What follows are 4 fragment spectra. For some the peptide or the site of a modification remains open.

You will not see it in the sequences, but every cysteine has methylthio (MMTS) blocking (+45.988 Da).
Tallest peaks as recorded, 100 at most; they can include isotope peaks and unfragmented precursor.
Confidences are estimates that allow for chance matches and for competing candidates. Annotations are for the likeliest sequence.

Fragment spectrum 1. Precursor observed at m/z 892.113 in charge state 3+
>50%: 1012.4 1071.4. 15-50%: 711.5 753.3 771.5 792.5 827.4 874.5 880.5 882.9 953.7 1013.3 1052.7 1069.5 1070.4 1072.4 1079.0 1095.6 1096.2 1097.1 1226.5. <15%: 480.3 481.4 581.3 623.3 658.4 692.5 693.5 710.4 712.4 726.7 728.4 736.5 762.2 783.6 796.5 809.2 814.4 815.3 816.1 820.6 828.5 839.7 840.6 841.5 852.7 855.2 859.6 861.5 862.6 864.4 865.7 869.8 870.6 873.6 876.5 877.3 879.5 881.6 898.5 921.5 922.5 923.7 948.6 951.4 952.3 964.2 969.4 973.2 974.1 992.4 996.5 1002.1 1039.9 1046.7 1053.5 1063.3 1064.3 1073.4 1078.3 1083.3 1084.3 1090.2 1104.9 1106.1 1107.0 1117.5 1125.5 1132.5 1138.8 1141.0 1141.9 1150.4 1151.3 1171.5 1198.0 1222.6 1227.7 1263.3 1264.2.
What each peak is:
* 480.3 = y4
* 581.3 = y5 +T
* 728.4 = y6 +M[Oxidation]
* 827.4 = y7 +V
* 898.5 = y8 +A
* 969.4 = y9 +A
* 711.5 = y13²⁺
* 762.2 = y14²⁺ +T
* 876.5 = y17²⁺ +AAS
* 948.6 = y19²⁺ +SG
* 864.4 = b8
* 921.5 = b9 +G
* 992.4 = b10 +A
* 852.7 = b17²⁺
* 923.7 = b19²⁺ +AA
* 973.2 = b20²⁺ +V
* 1046.7 = b21²⁺ +M[Oxidation]
* 1097.1 = b22²⁺ +T
* 951.4 = y9-H2O
* 1132.5 = b12-H2O
* 828.5 = y7 M+1
Shortlist:
1) SNDTVFLSGAASTPIELAAVM[Oxidation]TDFAK picked at isotope +2	99%
Mods: oxidation on M21
Taxon: Bemisia tabaci
Neutral mass: 2673.317 Da (M+2 peak)
Order taken from the database: S1-L7, A11-S12, P14-L17, D23-K26

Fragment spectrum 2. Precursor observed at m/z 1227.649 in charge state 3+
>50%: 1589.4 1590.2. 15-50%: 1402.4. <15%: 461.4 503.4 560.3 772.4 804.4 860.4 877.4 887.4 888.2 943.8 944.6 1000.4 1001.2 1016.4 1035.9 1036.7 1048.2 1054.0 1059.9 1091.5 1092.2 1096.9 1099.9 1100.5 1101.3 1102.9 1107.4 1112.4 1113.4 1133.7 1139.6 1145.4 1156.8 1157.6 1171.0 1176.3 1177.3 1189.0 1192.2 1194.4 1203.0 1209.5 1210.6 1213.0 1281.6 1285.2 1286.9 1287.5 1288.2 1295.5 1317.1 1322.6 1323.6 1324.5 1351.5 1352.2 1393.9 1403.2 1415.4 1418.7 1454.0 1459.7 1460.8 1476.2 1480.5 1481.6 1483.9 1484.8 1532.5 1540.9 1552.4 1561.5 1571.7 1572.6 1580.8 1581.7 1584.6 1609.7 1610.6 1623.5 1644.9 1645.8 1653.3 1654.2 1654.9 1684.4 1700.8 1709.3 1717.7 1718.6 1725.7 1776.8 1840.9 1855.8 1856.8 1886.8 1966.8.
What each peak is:
* 1112.4 = y12
* 1322.6 = y14 +PL
* 1459.7 = y15 +H
* 943.8 = y19²⁺
* 1100.5 = y22²⁺ +QAI
* 1156.8 = y23²⁺ +I
* 1287.5 = y25²⁺ +NF
* 1352.2 = y26²⁺ +E
* 1402.4 = y27²⁺ +T
* 1483.9 = y28²⁺ +Y
* 1540.9 = y29²⁺ +N
* 1589.4 = y30²⁺ +P
* 1059.9 = y30³⁺
* 1653.3 = y31²⁺ +Q
* 1145.4 = y32³⁺ +Q
* 1194.4 = y33³⁺ +F
* 503.4 = b4
* 1139.6 = y32-H2O³⁺
* 1096.9 = y31-H2O³⁺ or y31-NH3³⁺
* 1580.8 = y30-NH3²⁺ or y30-H2O²⁺
* 1113.4 = y12 M+1
* 1323.6 = y14 M+1
* 1460.8 = y15 M+1
Shortlist:
1) VFQQPNYTENFIQAILNSIHPLPGSVLVVGGDGR picked at isotope +1	60%
2) VFQ[Deamidated]QPNYTENFIQAILNSIHPLPGSVLVVGGDGR	10%
3) VFQQPN[Deamidated]YTENFIQAILNSIHPLPGSVLVVGGDGR	10%
4) VFQQPNYTEN[Deamidated]FIQAILNSIHPLPGSVLVVGGDGR	10%
The 1 Da shift has two readings: isotope or deamidation.
Taxon: Bemisia tabaci
Neutral mass: 3679.925 Da (M+1 peak)

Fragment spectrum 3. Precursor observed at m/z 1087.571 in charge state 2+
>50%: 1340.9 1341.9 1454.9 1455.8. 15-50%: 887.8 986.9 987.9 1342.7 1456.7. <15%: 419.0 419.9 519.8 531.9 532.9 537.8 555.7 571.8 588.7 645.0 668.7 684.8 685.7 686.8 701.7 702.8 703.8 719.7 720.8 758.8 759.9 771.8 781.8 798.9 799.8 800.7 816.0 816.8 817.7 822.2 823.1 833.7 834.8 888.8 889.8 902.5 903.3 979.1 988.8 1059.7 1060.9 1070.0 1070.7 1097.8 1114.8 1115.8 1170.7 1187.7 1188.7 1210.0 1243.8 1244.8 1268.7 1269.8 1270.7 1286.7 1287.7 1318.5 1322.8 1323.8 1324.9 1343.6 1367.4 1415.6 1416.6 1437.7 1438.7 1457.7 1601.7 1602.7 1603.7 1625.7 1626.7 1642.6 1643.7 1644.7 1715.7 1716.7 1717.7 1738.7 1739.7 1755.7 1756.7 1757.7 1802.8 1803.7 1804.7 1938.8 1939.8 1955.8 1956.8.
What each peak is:
* 758.8 = y7
* 887.8 = y8 +E
* 986.9 = y9 +V
* 1114.8 = y10 +Q
* 1243.8 = y11 +E
* 1340.9 = y12 +P
* 1097.8 = y10-NH3
* 1322.8 = y12-H2O
* 1323.8 = y12-NH3
* 1170.7 = b11-H2O
* 1269.8 = b12-H2O
* 759.9 = y7 M+1
* 888.8 = y8 M+1
* 1115.8 = y10 M+1
* 1244.8 = y11 M+1
* 1324.9 = y12-NH3 M+1
* 1341.9 = y12 M+1
Shortlist:
1) SIGISNFN[Deamidated]PEQVENILSIAK	65%
2) SIGISNFNPEQ[Deamidated]VENILSIAK	25%
3) SIGISN[Deamidated]FNPEQVENILSIAK	5%
Too few site-determining ions to place the modification firmly.
Taxon: Bemisia tabaci
Neutral mass: 2173.127 Da

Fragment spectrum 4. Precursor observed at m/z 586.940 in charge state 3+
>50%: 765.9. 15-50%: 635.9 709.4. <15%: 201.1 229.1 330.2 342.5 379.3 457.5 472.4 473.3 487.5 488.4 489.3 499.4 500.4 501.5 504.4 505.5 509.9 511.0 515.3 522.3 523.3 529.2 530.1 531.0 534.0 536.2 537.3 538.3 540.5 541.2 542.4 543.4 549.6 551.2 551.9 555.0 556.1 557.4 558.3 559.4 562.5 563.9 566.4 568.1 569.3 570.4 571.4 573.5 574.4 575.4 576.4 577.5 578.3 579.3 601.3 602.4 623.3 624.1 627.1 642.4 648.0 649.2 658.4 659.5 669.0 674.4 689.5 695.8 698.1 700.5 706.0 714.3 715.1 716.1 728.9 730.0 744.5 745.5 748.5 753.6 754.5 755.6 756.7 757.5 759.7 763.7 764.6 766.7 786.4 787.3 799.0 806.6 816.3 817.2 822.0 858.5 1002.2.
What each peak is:
* 601.3 = y5
* 658.4 = y6 +G
* 757.5 = y7 +V
* 579.3 = y10²⁺ +ND[Cation:Na]C
* 635.9 = y11²⁺ +L
* 709.4 = y12²⁺ +F
* 765.9 = y13²⁺ +L
* 229.1 = b2 +DI
* 489.3 = b4 +LF
* 201.1 = a2
* 659.5 = y6 M+1
Shortlist:
1) DILFLNDCVGPEVEK, carrying a sodium ion in place of a proton (+21.982 Da) at an undetermined site	90%
Taxon: Bemisia tabaci
Neutral mass: 1757.798 Da

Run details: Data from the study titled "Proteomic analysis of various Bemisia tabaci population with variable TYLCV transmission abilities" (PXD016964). The sample material stems from Bemisia tabaci. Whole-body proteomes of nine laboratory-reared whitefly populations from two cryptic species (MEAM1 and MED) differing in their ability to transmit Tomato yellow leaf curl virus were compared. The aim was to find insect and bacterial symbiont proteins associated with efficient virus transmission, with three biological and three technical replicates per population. Proteins were cut into peptides with trypsin. Acquisition instrument: LTQ Orbitrap Velos. Expect fragment mass errors of up to 0.5 m/z.